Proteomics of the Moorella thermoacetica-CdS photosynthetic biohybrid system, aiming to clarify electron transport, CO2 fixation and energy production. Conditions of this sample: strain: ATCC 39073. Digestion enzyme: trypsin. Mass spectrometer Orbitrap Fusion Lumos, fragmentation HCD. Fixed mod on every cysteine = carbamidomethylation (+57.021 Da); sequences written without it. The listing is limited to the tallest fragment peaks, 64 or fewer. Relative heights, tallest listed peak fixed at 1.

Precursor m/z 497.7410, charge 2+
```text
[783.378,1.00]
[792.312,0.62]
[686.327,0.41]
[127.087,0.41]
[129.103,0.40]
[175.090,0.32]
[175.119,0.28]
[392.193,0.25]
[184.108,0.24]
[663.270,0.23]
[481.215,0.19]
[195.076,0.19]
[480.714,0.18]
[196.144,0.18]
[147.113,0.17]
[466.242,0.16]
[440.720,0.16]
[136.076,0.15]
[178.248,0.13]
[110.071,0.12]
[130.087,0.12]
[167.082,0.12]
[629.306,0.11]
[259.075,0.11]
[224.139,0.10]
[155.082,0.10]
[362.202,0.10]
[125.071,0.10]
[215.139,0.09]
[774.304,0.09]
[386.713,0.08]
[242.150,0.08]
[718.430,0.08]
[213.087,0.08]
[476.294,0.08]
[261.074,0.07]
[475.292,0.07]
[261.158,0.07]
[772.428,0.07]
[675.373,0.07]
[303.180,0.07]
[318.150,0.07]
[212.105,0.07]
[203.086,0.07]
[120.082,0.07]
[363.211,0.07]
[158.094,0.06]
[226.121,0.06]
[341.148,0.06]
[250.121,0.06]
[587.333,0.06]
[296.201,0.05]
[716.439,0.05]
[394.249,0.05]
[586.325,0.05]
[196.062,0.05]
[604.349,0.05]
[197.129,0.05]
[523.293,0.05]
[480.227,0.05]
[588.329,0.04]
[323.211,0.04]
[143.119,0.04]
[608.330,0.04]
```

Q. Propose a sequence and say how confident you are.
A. NPPGYYAGR (99%)

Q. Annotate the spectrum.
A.
136.08: imm. Y
158.09: y1-NH3
175.12: y1
184.11: a2
195.08: b2-NH3
212.11: b2
303.18: y3
392.19: y7++
440.72: y8++
466.24: y4
629.31: y5
686.33: y6
783.38: y7

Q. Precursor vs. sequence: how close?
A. +0.6 ppm, based on a calculated m/z of 497.7407.

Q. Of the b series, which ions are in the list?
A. b2.